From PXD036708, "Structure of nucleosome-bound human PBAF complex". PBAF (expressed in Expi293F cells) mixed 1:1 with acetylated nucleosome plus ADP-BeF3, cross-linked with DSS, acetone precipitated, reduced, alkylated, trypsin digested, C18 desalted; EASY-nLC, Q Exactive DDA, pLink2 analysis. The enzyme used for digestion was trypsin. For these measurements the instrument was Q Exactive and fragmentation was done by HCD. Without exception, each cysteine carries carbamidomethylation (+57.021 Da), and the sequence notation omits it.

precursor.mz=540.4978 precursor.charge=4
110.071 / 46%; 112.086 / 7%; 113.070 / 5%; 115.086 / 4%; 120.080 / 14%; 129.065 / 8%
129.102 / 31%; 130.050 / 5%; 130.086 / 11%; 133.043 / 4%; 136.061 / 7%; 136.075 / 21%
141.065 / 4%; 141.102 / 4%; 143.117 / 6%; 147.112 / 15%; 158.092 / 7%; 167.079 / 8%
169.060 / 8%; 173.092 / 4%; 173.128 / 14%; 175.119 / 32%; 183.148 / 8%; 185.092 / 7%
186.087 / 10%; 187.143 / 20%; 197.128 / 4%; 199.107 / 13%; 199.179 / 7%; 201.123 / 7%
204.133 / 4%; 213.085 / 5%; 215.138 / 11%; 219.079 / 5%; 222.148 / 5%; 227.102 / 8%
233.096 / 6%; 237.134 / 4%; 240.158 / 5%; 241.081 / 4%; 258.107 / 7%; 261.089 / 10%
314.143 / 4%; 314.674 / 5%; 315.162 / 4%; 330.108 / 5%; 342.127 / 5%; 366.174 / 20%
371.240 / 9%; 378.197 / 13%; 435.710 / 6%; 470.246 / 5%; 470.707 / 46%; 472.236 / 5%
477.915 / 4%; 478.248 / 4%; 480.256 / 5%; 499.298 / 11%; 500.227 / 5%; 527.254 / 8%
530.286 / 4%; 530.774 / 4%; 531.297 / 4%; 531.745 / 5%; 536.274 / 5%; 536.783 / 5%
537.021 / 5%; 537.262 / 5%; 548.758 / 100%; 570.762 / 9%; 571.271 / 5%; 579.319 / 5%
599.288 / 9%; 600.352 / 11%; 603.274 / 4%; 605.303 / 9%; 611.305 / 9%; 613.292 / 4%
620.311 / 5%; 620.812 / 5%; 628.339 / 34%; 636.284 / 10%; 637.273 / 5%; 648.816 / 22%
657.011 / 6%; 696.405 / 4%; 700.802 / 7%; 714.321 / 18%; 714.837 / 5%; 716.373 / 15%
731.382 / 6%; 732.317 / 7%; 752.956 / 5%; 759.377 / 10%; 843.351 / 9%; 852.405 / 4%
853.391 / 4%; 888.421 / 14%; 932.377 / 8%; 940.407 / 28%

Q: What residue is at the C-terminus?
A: That is arginine (R).

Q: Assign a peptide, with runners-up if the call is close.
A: RTLQEMEMSLPEDEGHTR
P(correct): 0.99

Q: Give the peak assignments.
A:
ion	m/z
y1 +R	175.119
y4 +GHT	470.246
y5 +E	599.288
y6 +D	714.321
y7 +E	843.351
y8 +P	940.407
y8^2+	470.707
y8^3+	314.143
y9^2+ +L	527.254
y10^2+ +S	570.762
y11^2+ +M	636.284
y12^2+ +E	700.802
b3 +RTL	371.240
b4 +Q	499.298
b5 +E	628.339
b5^2+	314.674
b6 +M	759.377
b7 +E	888.421
y1-17	158.092
b5-17	611.305
b7-18^2+	435.710
b12-17^2+	714.837
a6	731.382
internal PED	342.127
internal TLQE	472.236
H immonium	110.071
R-17 immonium	112.086